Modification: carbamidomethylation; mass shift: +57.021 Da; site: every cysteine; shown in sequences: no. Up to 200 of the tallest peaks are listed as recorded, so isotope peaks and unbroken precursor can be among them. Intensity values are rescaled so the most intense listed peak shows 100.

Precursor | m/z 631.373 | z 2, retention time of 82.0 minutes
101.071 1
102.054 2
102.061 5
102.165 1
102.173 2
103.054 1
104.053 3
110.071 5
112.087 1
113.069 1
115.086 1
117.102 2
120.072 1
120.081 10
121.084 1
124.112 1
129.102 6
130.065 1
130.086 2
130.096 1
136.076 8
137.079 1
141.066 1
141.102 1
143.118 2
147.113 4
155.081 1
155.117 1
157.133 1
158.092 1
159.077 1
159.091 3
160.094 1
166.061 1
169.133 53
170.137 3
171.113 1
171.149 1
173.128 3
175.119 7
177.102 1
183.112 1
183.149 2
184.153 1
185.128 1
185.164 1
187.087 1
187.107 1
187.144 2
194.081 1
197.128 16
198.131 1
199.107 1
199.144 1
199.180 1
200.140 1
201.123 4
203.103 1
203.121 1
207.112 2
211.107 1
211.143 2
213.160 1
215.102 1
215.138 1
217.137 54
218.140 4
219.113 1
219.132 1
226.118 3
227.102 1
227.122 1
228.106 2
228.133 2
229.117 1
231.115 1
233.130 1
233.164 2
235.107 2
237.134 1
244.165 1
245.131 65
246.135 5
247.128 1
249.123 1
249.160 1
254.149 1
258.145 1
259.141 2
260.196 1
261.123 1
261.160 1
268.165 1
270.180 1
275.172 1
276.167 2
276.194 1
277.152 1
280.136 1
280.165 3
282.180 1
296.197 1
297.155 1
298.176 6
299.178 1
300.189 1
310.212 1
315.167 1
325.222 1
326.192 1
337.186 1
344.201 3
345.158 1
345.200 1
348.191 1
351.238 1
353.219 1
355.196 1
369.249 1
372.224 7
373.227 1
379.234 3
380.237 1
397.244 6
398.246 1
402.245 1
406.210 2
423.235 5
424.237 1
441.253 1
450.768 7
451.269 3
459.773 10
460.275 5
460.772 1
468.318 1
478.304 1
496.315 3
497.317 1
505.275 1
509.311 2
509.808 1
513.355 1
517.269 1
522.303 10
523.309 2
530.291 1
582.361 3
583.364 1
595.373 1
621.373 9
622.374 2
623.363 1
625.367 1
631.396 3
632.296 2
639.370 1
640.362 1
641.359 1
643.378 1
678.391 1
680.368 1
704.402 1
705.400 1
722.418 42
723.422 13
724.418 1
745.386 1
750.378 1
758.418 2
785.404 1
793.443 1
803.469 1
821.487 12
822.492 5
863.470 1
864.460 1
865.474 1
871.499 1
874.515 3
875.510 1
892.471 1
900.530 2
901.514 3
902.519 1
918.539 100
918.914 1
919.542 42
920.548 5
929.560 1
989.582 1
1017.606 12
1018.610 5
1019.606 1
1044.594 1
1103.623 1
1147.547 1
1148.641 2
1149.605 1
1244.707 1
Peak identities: y1 = 175.12; y2 = 276.17; y3 = 423.24; y4 = 522.30; y5 = 621.37; y6 = 722.42; y7 = 821.49; y8 = 918.54; y8²⁺ = 459.77; y9 = 1017.61; y9²⁺ = 509.31; y10 = 1148.64; b2 = 245.13; b3 = 344.20; b4 = 441.25; y1-NH3 = 158.09; y2-NH3 = 259.14; y3-NH3 = 406.21; y4-NH3 = 505.28; y6-H2O = 704.40; y7-H2O = 803.47; y7-H2O²⁺ = 402.25; y8-H2O = 900.53; y8-NH3 = 901.51; y8-H2O²⁺ = 450.77; b3-H2O = 326.19; b6-H2O = 623.36; a2 = 217.14; internal VP-CO = 169.13; internal VV-CO = 171.15; internal VT-CO = 173.13; internal VT-H2O = 183.11; internal VP = 197.13; internal VV = 199.14; internal VT = 201.12; internal MV-CO = 203.12; internal MV = 231.12; internal FT = 249.12; internal PVT-H2O = 280.17; internal VTV-H2O = 282.18; internal VPV = 296.20; internal PVT = 298.18; internal VTV = 300.19; internal VFT = 348.19; internal VPVT = 397.24; internal PVTVV = 496.32; internal PVTVVF = 643.38; M immonium = 104.05; R-NH3 immonium = 112.09; F immonium = 120.08; F immonium isotope = 121.08; internal VP-CO isotope = 170.14; internal VP isotope = 198.13; a2 isotope = 218.14; b2 isotope = 246.14; internal PVT isotope = 299.18; b3 isotope = 345.20; internal VPVT isotope = 398.25; y3 isotope = 424.24; y8-H2O²⁺ isotope = 451.27; y8²⁺ isotope = 460.28; internal PVTVV isotope = 497.32; y9²⁺ isotope = 509.81; y4 isotope = 523.31; y5 isotope = 622.37; y6 isotope = 723.42; y7 isotope = 822.49; y8-NH3 isotope = 902.52; y8 isotope = 919.54; y8 2nd isotope = 920.55; y9 isotope = 1018.61; y9 2nd isotope = 1019.61
Best hit: LMVPVTVVFTR
Assignment confidence: near certain, 99%
Competing matches: n/a
Modified residues: none; Monoisotopic mass: 1260.7264 Da; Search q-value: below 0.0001; Source protein: GPI-anchor transamidase component PIGS (PIGS, Q96S52); Position in protein: 61-71

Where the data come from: The sample analysed here came from Homo sapiens. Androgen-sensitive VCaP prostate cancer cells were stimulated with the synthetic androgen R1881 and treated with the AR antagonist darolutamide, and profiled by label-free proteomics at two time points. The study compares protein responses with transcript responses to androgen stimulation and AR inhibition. Sample conditions: strain: VCaP; material: prostate cancer cell line. Protease: trypsin. The instrument was Q Exactive Plus, and the fragmentation method was HCD.